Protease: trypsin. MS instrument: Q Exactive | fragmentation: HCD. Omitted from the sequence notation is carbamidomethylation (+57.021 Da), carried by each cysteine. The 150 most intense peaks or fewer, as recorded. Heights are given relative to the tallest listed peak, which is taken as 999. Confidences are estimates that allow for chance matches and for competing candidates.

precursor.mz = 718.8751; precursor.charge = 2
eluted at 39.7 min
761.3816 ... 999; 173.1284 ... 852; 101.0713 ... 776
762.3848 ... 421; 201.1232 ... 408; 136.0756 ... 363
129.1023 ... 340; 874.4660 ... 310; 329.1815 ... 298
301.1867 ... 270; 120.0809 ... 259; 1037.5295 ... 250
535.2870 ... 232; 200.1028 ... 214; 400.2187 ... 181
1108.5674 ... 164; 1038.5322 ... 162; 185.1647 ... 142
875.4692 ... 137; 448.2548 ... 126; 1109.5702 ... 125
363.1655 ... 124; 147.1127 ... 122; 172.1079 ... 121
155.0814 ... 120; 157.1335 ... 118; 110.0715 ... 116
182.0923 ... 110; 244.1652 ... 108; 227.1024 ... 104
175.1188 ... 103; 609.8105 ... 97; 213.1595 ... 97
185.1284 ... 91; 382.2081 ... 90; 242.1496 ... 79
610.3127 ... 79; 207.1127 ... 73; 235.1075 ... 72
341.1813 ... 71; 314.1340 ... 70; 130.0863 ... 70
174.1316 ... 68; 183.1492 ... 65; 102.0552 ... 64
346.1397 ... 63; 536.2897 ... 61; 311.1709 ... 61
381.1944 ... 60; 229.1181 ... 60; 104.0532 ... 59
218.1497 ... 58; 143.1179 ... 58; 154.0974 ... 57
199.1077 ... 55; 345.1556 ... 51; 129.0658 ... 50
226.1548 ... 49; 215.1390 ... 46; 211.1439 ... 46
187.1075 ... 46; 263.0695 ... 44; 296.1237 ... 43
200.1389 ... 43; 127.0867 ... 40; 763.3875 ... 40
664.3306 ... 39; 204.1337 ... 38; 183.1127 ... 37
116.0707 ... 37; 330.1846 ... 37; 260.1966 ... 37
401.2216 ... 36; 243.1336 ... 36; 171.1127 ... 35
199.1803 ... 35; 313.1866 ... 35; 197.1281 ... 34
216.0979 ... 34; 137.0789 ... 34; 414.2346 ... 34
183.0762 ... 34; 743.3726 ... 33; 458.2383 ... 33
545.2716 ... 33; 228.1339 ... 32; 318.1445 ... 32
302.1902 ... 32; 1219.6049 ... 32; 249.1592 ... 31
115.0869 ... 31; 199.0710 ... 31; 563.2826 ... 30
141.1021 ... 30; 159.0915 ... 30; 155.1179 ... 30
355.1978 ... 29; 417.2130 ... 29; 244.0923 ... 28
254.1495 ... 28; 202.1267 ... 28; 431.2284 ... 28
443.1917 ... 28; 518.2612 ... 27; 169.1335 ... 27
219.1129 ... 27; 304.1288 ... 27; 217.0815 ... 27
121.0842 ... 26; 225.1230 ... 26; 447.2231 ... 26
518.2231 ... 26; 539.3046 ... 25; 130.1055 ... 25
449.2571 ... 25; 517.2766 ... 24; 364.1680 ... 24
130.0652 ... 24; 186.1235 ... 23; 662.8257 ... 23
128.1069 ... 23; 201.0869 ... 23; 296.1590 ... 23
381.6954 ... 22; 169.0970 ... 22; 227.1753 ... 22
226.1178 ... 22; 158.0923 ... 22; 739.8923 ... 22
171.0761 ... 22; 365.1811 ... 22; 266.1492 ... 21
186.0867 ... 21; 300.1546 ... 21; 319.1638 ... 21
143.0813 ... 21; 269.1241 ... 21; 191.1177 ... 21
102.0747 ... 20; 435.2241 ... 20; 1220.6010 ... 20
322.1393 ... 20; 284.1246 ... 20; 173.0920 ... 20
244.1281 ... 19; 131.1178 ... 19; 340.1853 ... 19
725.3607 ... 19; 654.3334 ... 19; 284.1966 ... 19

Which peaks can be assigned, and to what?
m/z 147.1127: y1 +K
m/z 244.1652: y2 +P
m/z 301.1867: y3 +G
m/z 448.2548: y4 +F
m/z 535.2870: y5 +S
m/z 664.3306: y6 +E
m/z 761.3816: y7 +P
m/z 381.1944: y7++
m/z 874.4660: y8 +L
m/z 1037.5295: y9 +Y
m/z 1108.5674: y10 +A
m/z 201.1232: b2 +SL
m/z 329.1815: b3 +Q
m/z 400.2187: b4 +A
m/z 563.2826: b5 +Y
m/z 129.1023: y1-H2O
m/z 130.0863: y1-NH3
m/z 226.1548: y2-H2O
m/z 431.2284: y4-NH3
m/z 517.2766: y5-H2O
m/z 518.2612: y5-NH3
m/z 743.3726: y7-H2O
m/z 1219.6049: y11-NH3
m/z 609.8105: y11-H2O++
m/z 183.1127: b2-H2O
m/z 311.1709: b3-H2O
m/z 382.2081: b4-H2O
m/z 545.2716: b5-H2O
m/z 173.1284: a2
m/z 127.0867: internal GP-CO
m/z 155.0814: internal GP
m/z 172.1079: internal QA-CO
m/z 183.1492: internal LP-CO
m/z 199.0710: internal ES-H2O
m/z 199.1077: internal PE-CO
m/z 200.1028: internal QA
m/z 207.1127: internal AY-CO
m/z 211.1439: internal LP
m/z 217.0815: internal ES
m/z 227.1024: internal PE
m/z 235.1075: internal AY
m/z 242.1496: internal LQ
m/z 296.1237: internal PES-H2O
m/z 313.1866: internal LQA
m/z 314.1340: internal PES
m/z 340.1853: internal LPE
m/z 363.1655: internal QAY
m/z 518.2231: internal PESFG
m/z 101.0713: Q immonium
m/z 102.0552: E immonium
m/z 120.0809: F immonium
m/z 136.0756: Y immonium
m/z 102.0747: Q immonium isotope
m/z 121.0842: F immonium isotope
m/z 130.1055: y1-H2O isotope
m/z 137.0789: Y immonium isotope
m/z 174.1316: a2 isotope
m/z 202.1267: b2 isotope
m/z 302.1902: y3 isotope
m/z 330.1846: b3 isotope
m/z 364.1680: internal QAY isotope
m/z 381.6954: y7++ isotope
m/z 401.2216: b4 isotope
m/z 449.2571: y4 isotope
m/z 536.2897: y5 isotope
m/z 610.3127: y11-H2O++ isotope
m/z 762.3848: y7 isotope
m/z 763.3875: y7 2nd isotope
m/z 875.4692: y8 isotope
m/z 1038.5322: y9 isotope
m/z 1109.5702: y10 isotope
m/z 1220.6010: y11-NH3 isotope

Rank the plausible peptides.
{"SLQAYLPESFGPK": 0.99}

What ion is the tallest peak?
The ion y7 accounts for m/z 761.3816: the last 7 residues (PESFGPK), charge 1+.

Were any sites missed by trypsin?
It has none.

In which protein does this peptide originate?
Cytidine deaminase (cdd, B6EMI3), residues 163 to 175.

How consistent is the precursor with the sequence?
Calculated m/z: 718.8746; error: +0.6 ppm.